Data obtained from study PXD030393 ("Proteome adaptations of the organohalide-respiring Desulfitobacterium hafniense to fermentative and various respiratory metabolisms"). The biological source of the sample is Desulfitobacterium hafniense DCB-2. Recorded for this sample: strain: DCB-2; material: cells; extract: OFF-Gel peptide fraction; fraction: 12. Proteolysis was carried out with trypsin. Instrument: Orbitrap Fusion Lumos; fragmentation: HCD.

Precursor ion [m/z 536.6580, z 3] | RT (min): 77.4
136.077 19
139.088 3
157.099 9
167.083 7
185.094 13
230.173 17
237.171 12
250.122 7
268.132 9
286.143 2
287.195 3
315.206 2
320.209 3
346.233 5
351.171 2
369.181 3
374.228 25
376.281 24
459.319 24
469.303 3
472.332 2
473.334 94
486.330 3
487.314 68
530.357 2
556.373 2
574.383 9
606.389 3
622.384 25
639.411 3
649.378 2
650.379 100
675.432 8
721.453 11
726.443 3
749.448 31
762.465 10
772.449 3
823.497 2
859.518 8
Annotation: 376.28 is y1, 473.33 is y2, 237.17 is y2^2, 574.38 is y3, 675.43 is y4, 762.47 is y5, 859.52 is y6, 287.20 is b1, 374.23 is b2, 487.31 is b3, 650.38 is b4, 749.45 is b5, 556.37 is y3-H2O, 469.30 is b3-H2O, 346.23 is a2, 459.32 is a3, 622.38 is a4, 721.45 is a5, 157.10 is int PS-CO, 167.08 is int PS-H2O, 185.09 is int PS, 268.13 is int PST-H2O, 286.14 is int PST, 136.08 is immonium Y, 230.17 is intact tag
Proposed peptide: [TMT6plex]-GSIYVPSTTPK[TMT6plex] (99%)
Molecular formula: C68[13C]8H124N14[15N]2O21; Theoretical neutral mass: 1606.9336 Da; Explained intensity: 93%; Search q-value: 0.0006; Protein's organism: Desulfitobacterium hafniense; Order not shown by the fragments: none